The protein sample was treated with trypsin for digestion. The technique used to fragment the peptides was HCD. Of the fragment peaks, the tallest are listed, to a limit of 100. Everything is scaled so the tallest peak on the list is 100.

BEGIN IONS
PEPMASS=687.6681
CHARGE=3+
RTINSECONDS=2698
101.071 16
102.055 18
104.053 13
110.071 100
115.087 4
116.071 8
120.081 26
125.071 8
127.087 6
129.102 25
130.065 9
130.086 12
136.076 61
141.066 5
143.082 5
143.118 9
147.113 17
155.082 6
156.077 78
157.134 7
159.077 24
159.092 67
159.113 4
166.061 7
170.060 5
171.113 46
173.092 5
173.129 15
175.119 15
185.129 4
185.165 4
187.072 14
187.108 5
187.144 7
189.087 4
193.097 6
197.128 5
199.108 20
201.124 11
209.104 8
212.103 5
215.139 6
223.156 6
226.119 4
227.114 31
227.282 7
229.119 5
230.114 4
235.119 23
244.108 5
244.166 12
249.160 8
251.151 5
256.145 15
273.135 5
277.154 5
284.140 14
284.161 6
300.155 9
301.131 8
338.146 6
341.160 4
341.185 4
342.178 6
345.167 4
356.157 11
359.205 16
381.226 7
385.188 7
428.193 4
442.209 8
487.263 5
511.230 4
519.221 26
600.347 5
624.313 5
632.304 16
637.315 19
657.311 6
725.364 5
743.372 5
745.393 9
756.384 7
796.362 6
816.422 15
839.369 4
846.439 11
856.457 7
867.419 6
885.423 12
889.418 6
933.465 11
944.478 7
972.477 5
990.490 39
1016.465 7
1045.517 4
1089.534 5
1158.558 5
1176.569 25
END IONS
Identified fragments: 175.119 (y1 +R); 359.205 (y3 +PS); 487.263 (y4 +Q); 600.347 (y5 +L); 816.422 (y7 +ES); 944.478 (y8 +Q); 1176.569 (y10 +MT); 235.119 (b2 +HP); 657.311 (b5 +QFF); 756.384 (b6 +V); 885.423 (b7 +E); 1016.465 (b8 +M); 342.178 (y3-NH3); 1158.558 (y10-H2O); 345.167 (b3-H2O); 867.419 (b7-H2O); 101.071 (Imm-Q); 102.055 (Imm-E); 104.053 (Imm-M); 110.071 (Imm-H); 120.081 (Imm-F)
Peptide candidates:
1) HPQFFVEMTQESLQPSR - 99%
Chemical formula: C91H137N25O28S
Calculated monoisotopic mass: 2059.9786 Da
Error: +1.9 ppm
Share of listed intensity explained: 27%
Backbone bonds with an ion: 11 of 16
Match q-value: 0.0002